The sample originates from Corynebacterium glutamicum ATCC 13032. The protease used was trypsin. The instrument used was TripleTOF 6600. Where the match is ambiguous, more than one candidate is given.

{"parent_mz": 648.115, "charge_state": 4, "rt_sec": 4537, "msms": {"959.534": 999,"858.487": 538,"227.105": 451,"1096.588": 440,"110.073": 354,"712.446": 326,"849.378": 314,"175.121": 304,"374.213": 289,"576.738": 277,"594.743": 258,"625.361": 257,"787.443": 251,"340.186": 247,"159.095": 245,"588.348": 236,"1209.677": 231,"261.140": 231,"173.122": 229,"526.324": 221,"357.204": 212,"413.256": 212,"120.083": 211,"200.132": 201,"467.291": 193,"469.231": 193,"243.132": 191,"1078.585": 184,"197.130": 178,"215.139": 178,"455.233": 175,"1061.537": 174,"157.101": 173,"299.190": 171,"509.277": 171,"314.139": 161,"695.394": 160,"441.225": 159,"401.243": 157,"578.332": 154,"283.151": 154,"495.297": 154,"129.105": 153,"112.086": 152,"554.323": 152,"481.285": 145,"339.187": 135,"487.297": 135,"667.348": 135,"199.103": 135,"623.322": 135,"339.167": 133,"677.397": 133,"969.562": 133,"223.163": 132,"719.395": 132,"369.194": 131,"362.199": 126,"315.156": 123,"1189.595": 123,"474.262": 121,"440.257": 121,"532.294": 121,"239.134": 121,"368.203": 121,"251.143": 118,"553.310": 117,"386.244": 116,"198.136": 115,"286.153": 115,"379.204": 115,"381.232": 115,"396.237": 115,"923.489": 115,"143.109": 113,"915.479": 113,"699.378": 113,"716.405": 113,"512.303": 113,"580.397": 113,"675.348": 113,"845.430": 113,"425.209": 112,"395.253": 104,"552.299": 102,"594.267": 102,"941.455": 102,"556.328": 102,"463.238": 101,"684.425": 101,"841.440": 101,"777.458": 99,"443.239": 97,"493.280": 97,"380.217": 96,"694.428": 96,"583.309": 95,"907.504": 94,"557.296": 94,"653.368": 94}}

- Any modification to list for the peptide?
  None.

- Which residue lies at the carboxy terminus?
  Arginine, symbol R.

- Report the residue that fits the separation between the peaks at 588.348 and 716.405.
  A residue mass of 128.059, that of glutamine (Q), matches the observed gap of 128.057.

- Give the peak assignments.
  y1	175.121
y3	374.213
y4	487.297
y5	588.348
y6	716.405
y7	787.443
y8	858.487
y9	959.534
y10	1096.588
y11	1209.677
b4	413.256
b5	526.324
b7	712.446
b18(3+)	625.361
y2-17	286.153
y6-17	699.378
y8-17	841.440
y10-18	1078.585
b7-18	694.428
internal PEL	340.186
internal PELE	469.231
internal LELH	493.280
imm. H	110.073
imm. R-17	112.086

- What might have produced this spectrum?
  NLKGLVSISPELELHTAAQTIAQR [confident]

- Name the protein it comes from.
  SCP domain-containing protein (Cgl2516, Q8NMQ0), residues 100 to 123.